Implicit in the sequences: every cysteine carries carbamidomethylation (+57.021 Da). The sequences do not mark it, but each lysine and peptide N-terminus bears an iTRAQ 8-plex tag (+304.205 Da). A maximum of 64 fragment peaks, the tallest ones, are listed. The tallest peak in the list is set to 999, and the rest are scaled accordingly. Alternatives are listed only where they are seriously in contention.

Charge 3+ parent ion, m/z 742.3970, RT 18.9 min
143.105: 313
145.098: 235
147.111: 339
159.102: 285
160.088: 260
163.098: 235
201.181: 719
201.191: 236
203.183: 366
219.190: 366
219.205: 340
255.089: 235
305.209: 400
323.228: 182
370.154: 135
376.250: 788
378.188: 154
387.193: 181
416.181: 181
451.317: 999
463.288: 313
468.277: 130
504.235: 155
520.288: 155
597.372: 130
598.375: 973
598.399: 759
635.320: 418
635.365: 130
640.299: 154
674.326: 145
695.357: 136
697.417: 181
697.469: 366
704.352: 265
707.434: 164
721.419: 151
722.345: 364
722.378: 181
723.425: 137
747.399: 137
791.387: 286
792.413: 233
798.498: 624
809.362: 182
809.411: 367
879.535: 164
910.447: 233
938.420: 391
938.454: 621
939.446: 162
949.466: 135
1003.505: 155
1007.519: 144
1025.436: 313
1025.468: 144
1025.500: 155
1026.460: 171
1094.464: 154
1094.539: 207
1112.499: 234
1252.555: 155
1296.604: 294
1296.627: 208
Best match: ASGDSSESSTTLTVFK (99%)
Mods: only the fixed ones | Chemical formula: C81[13C]14H157N23[15N]2O35 | Bonds covered: 8 of 15
Fragment assignments: b1+ = 376.250, y1+ = 451.317, b2+ = 463.288, b4+ = 635.320, y9-H2O++ = 635.365, b5-H2O+ = 704.352, b6-H2O+ = 791.387, y4+ = 798.498, a7+ = 910.447, b7+ = 938.420, b8+ = 1025.468, b9+ = 1112.499, b11-H2O+ = 1296.604

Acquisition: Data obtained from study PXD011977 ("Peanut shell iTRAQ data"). The material is from Arachis hypogaea. Recorded for this sample: run type: fraction series; material: shell; extract: high-pH reversed-phase peptide fraction; itraq channels: mixed treatment conditions. Peptides were produced with trypsin as the protease. Spectrometer: TripleTOF 5600.